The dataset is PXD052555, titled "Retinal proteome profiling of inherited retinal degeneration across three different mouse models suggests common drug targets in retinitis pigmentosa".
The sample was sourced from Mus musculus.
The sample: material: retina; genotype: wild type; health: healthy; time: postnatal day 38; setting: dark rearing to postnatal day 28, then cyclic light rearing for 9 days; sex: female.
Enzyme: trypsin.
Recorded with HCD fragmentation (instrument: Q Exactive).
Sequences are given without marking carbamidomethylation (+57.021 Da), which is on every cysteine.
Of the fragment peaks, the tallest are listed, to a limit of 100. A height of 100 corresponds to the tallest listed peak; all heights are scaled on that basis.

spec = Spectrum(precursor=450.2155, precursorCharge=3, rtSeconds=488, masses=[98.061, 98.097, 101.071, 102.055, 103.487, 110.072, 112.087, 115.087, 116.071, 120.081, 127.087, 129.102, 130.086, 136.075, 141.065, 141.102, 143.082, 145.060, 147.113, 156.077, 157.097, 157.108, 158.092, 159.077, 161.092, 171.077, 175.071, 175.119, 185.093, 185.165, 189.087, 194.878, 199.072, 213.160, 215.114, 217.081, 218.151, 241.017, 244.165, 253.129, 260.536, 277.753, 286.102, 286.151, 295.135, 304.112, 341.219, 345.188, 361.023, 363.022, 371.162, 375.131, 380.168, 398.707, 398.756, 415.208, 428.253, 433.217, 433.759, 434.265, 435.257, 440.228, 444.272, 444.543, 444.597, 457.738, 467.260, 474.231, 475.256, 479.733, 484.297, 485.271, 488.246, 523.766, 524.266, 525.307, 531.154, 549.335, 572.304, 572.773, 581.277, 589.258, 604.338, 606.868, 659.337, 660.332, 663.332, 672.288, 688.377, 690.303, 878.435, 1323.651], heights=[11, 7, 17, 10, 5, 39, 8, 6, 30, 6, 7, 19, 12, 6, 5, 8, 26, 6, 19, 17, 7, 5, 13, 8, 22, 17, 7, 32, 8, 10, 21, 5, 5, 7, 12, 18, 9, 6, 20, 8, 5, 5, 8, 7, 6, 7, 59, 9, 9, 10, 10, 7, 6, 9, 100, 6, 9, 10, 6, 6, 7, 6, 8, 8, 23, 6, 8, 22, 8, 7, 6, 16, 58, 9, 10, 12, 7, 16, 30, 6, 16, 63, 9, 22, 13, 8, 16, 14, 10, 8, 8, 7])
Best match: RTSEDTSSGSPPK
Probability: 99%
Chemical formula: C53H89N17O24
Theoretical neutral mass: 1347.6266 Da
Precursor error: -1.5 ppm
Share of listed intensity explained: 30%
Cleavages seen: 10 of 12
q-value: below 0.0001
Source protein: Apoptosis inhibitor 5 (Api5, O35841)
Species: Mus musculus
Residues whose order the peaks leave open: R1-S3
Annotated peaks:
- 102.055: immonium E
- 112.087: immonium R-NH3
- 129.102: y1-H2O+
- 130.086: y1-NH3+
- 147.113: y1+
- 244.165: y2+
- 286.102: internal DTS-H2O
- 295.135: b5++
- 304.112: internal DTS
- 341.219: y3+
- 345.188: b3+
- 380.168: b7-H2O++
- 428.253: y4+
- 444.543: prec-NH3+++
- 467.260: y5-H2O+
- 474.231: b4+
- 485.271: y5+
- 572.304: y6+
- 589.258: b5+
- 659.337: y7+
- 672.288: b6-H2O+
- 690.303: b6+